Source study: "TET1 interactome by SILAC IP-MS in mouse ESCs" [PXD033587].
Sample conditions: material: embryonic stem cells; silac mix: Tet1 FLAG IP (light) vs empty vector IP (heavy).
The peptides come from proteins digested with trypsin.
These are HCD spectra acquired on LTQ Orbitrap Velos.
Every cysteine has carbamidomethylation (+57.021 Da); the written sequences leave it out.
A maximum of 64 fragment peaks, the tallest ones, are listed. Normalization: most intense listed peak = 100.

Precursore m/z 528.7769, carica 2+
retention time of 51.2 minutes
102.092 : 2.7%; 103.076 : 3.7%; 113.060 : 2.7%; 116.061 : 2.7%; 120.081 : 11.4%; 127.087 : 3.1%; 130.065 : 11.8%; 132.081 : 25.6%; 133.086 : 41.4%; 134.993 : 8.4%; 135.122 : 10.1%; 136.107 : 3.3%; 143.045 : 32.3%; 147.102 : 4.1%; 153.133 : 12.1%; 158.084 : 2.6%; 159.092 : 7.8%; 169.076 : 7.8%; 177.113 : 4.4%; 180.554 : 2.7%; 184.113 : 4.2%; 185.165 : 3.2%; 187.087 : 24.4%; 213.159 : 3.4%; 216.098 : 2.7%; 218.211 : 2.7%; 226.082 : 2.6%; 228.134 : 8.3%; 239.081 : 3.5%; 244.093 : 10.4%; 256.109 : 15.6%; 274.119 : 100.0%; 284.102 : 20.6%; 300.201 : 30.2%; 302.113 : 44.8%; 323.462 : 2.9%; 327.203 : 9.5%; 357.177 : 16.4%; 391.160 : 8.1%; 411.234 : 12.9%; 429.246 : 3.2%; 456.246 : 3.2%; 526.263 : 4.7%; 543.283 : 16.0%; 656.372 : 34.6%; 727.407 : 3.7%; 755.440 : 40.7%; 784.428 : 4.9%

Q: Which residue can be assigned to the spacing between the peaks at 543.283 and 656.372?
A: It works out to 113.089, which fits leucine or isoleucine (L/I) (residue mass 113.084).

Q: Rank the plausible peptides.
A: DWVLNEFK(+6), 99%

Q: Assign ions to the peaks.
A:
| m/z | ion |
|---|---|
| 274.119 | a2 |
| 302.113 | b2 |
| 755.440 | y6 |
| 656.372 | y5 |
| 300.201 | y2 |
| 284.102 | b2-H2O |
| 357.177 | internal-LNE |
| 543.283 | y4 |
| 411.234 | y3-H2O |
| 153.133 | y1 |
| 120.081 | imm(F) |
| 244.093 | internal-NE |
| 135.122 | y1-H2O |
| 327.203 | internal-VLN |
| 228.134 | internal-LN |
| 391.160 | internal-NEF |
| 159.092 | imm(W) |
| 526.263 | y4-NH3 |
| 213.159 | internal-VL |
| 136.107 | y1-NH3 |
| 185.165 | internal-VL-CO |
| 456.246 | internal-VLNE |
| 429.246 | y3 |
| 216.098 | internal-NE-CO |
| 226.082 | internal-NE-H2O |

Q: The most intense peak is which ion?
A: It is a2 at m/z 274.119: the first 2 residues (DW), charge 1+, minus CO.

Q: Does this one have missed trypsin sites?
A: Missed sites: 0.

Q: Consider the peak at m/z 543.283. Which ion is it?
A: m/z 543.283 is assigned as y4, that is, the last 4 residues (NEFK), charge 1+.

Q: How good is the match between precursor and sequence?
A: Calculated m/z: 528.7764; error: +0.9 ppm.